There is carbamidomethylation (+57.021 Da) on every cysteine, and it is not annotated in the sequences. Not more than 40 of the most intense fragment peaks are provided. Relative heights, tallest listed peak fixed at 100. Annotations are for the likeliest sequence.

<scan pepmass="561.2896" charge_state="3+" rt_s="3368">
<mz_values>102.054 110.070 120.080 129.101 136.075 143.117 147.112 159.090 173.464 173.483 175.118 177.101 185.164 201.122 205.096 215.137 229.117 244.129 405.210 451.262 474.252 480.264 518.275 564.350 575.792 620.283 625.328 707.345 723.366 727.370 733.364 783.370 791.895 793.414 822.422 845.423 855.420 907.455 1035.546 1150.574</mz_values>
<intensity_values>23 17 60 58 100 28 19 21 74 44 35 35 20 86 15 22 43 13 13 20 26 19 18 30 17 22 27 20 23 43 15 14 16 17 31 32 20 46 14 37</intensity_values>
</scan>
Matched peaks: 102.054 imm E, 120.080 imm F, 136.075 imm Y, 175.118 y1, 177.101 int(GF-CO), 201.122 a2, 205.096 int(GF), 229.117 b2, 244.129 int(DK), 451.262 y3, 518.275 y8^2, 564.350 y4, 575.792 y9^2, 625.328 y10^2, 727.370 y12^2, 783.370 y13-NH3^2, 791.895 y13^2, 793.414 y6, 907.455 y7, 1035.546 y8, 1150.574 y9
Best match: VEGFVDKNNDLLYR
Confidence: 0.99
Next best: none in contention
Elemental formula: C75H116N20O24
Monoisotopic mass: 1680.8471 Da
Precursor error: -0.1 ppm
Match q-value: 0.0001
Source protein: Unconventional myosin-Ib (H4Q32_007967, A0ABQ8MC00)
Residues: 541-554

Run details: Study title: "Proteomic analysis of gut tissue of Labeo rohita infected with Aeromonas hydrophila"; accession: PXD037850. The sample derives from Labeo rohita. The protease here was trypsin. Recorded with HCD fragmentation (instrument: Orbitrap Fusion).